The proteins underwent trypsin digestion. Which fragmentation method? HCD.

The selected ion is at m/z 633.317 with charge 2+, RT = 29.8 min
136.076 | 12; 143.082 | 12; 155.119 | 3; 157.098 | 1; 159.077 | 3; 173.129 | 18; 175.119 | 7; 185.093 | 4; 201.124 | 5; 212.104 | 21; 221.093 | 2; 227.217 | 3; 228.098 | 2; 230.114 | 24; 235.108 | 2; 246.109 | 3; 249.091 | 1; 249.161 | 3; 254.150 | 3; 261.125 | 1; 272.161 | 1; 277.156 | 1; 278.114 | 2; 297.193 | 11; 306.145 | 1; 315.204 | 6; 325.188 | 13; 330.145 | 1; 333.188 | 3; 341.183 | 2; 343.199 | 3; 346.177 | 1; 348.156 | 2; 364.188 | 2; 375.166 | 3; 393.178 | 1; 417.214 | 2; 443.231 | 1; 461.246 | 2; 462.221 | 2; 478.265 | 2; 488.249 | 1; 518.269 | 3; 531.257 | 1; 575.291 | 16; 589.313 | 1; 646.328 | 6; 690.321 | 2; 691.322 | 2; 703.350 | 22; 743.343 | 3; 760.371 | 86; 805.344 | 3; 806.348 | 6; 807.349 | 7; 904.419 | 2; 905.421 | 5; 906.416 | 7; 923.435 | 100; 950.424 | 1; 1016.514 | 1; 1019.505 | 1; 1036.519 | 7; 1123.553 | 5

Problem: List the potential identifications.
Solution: AASIYGGAGGQGTR
Match probability: 99%

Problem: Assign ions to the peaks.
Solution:
175.119  y1
333.188  y3
461.246  y4
518.269  y5
575.291  y6
646.328  y7
703.350  y8
760.371  y9
923.435  y10
462.221  y10^2
1036.519  y11
1123.553  y12
143.082  b2
230.114  b3
343.199  b4
743.343  y9-NH3
905.421  y10-H2O
906.416  y10-NH3
212.104  b3-H2O
325.188  b4-H2O
488.249  b5-H2O
315.204  a4
159.077  int. AS
173.129  int. SI-CO
201.124  int. SI
221.093  int. YG
249.161  int. IY-CO
254.150  int. ASI-H2O
272.161  int. ASI
277.156  int. IY
278.114  int. YGG
346.177  int. SIY-H2O
364.188  int. SIY
136.076  imm(Y)